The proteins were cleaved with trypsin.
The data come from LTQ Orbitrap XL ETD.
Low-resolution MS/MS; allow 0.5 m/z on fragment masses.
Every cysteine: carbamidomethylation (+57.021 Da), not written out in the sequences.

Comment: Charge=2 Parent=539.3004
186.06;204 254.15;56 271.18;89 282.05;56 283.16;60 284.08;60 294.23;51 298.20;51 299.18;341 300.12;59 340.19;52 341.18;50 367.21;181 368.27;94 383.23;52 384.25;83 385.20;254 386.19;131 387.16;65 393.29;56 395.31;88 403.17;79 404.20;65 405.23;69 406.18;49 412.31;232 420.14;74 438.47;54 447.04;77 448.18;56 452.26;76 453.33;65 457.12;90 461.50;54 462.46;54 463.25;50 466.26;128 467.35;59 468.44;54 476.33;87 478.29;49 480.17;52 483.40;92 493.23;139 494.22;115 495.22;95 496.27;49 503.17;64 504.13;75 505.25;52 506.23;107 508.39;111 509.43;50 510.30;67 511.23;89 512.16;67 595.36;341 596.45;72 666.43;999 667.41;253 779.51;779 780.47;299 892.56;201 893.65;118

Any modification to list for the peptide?
Negative.

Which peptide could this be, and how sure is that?
  ANILASDVFK (secure, 99%)

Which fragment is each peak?
186.06 → b2
271.18 → a3
294.23 → y2
298.20 → y5++
299.18 → b3
384.25 → a4
393.29 → y3
395.31 → b4-NH3
412.31 → b4
466.26 → b5-NH3
483.40 → b5
508.39 → y4
509.43 → y4 iso1
595.36 → y5
596.45 → y5 iso1
666.43 → y6
779.51 → y7
780.47 → y7 iso1
892.56 → y8
893.65 → y8 iso1

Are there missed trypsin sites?
Missed cleavages: none.

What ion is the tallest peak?
What appears at m/z 666.43 is y6, namely the last 6 residues (ASDVFK), charge 1+.

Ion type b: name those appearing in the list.
b2, b3, b4 and b5.